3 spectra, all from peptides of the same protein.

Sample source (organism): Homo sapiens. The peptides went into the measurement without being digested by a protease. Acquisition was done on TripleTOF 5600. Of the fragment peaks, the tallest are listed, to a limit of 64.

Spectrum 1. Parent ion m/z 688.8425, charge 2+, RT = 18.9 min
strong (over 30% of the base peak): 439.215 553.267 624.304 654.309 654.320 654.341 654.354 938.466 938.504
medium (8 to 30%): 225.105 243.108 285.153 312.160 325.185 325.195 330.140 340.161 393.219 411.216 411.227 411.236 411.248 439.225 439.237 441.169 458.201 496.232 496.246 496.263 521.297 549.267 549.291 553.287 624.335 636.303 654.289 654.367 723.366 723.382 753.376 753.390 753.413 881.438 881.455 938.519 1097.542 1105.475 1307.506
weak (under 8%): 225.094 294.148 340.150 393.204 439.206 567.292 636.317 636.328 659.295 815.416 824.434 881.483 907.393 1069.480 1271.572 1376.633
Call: [Gln->pyro-Glu]-QDLVGGAVPVQSHS
Estimated confidence: near certain, 99%
Interpreted peaks:
| m/z | ion |
|---|---|
| 938.466 | y10 |
| 654.320 | y6 |
| 553.267 | b6 |
| 624.304 | b7 |
| 439.215 | b4 |
| 753.390 | y7 |
| 411.227 | a4 |
| 496.246 | b5 |
| 243.108 | y2 |
| 624.335 | y13-H2O^2 |
| 312.160 | a3 |
| 458.201 | y4 |
| 330.140 | y3 |
| 881.455 | y9 |
| 441.169 | y4-NH3 |
| 325.185 | PVQ internal |
| 723.366 | b8 |
| 824.434 | y8 |
| 636.317 | y6-H2O |
| 340.150 | b3 |
| 636.328 | b13^2 |
| 225.094 | y2-H2O |
| 567.292 | y12-NH3^2 |

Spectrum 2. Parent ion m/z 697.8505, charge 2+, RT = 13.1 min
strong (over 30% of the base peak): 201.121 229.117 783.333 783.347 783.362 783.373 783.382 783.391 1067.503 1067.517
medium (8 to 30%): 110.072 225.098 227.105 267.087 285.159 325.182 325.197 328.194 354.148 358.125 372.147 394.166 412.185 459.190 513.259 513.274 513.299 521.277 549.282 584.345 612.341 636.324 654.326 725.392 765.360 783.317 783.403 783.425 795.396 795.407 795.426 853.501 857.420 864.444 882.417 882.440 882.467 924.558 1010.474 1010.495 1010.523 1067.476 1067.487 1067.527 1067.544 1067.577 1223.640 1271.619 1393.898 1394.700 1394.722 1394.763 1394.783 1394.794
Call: DLVGGAVPVQSHSE
Estimated confidence: near certain, 99%
Interpreted peaks:
| m/z | ion |
|---|---|
| 783.362 | y7 |
| 201.121 | a2 |
| 229.117 | b2 |
| 1067.517 | y11 |
| 285.159 | VGGA internal |
| 513.274 | b6 |
| 1010.495 | y10 |
| 1394.700 | precursor |
| 882.440 | y8 |
| 372.147 | y3 |
| 612.341 | b7 |
| 459.190 | y4 |
| 765.360 | y7-H2O |
| 328.194 | b3 |
| 549.282 | PVQSH internal |
| 584.345 | a7 |
| 110.072 | immonium H |
| 354.148 | y3-H2O |

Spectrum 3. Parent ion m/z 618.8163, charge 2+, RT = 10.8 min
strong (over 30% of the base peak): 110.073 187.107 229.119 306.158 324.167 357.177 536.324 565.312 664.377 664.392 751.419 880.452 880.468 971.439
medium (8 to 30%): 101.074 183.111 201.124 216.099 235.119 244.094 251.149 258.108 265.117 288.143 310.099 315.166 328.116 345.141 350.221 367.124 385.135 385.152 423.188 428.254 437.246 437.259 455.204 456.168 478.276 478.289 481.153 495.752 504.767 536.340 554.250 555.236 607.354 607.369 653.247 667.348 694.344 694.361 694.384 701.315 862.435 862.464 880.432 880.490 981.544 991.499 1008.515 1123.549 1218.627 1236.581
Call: LDQESGAVIHPA
Estimated confidence: near certain, 99%
Interpreted peaks:
| m/z | ion |
|---|---|
| 751.419 | y8 |
| 324.167 | y3 |
| 536.324 | y5 |
| 664.377 | y7 |
| 357.177 | b3 |
| 187.107 | y2 |
| 880.452 | y9 |
| 229.119 | b2 |
| 110.073 | immonium H |
| 306.158 | y3-H2O |
| 244.094 | DQ internal |
| 350.221 | VIH internal |
| 495.752 | y10-H2O^2 |
| 251.149 | IH internal |
| 258.108 | QE internal |
| 437.246 | y4 |
| 315.166 | SGAV internal |
| 235.119 | HP internal |
| 216.099 | SGA internal |
| 201.124 | a2 |
| 607.354 | y6 |
| 555.236 | b5-H2O |
| 862.435 | y9-H2O |
| 504.767 | y10^2 |
| 991.499 | y10-NH3 |
| 1123.549 | y11 |
| 1008.515 | y10 |
| 701.315 | b7 |
| 345.141 | QES internal |

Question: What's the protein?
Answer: Tumor necrosis factor receptor superfamily member 19 (TNFRSF19, Q9NS68).

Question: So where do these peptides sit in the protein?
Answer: QDLVGGAVPVQSHS (353-366), DLVGGAVPVQSHSE (354-367), LDQESGAVIHPA (398-409).

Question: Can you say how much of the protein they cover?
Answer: 6% coverage, from 27 of 423 residues.